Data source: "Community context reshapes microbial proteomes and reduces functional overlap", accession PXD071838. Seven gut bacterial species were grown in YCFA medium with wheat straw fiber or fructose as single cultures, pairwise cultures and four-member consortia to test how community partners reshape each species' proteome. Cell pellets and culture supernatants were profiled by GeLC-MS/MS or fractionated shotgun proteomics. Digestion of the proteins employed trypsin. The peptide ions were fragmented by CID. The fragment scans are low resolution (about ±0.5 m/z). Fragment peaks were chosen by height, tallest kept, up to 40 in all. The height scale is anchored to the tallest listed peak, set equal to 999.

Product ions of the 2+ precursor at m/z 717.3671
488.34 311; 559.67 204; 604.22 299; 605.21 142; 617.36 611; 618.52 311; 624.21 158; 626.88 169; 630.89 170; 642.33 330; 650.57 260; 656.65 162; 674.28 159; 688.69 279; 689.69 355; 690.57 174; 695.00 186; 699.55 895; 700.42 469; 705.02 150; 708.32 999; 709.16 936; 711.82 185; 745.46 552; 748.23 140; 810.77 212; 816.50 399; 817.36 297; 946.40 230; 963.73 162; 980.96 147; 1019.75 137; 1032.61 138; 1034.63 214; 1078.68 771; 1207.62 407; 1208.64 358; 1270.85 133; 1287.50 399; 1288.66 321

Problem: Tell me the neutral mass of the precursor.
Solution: It comes to 1432.720 Da, via (m/z − 1.00728) × 2.

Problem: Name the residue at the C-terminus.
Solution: Lysine, symbol K.

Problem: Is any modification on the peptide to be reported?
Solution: None.

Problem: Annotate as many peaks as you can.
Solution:
- y(4)+, 488.34
- y(5)+ +E, 617.36
- y(6)+ +Q, 745.46
- y(7)+ +A, 816.50
- y(8)+ +F, 963.73
- y(9)+ +D, 1078.68
- y(10)+ +E, 1207.62
- y(10)++, 604.22
- b(8)+, 946.40
- b(11)+ +NNI, 1287.50
- prec-H2O++, 708.32
- y(10)+ isotope, 1208.64
- b(11)+ isotope, 1288.66

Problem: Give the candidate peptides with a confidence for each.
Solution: IIEDFAQENNIK [99%]

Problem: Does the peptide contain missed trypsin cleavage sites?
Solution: No.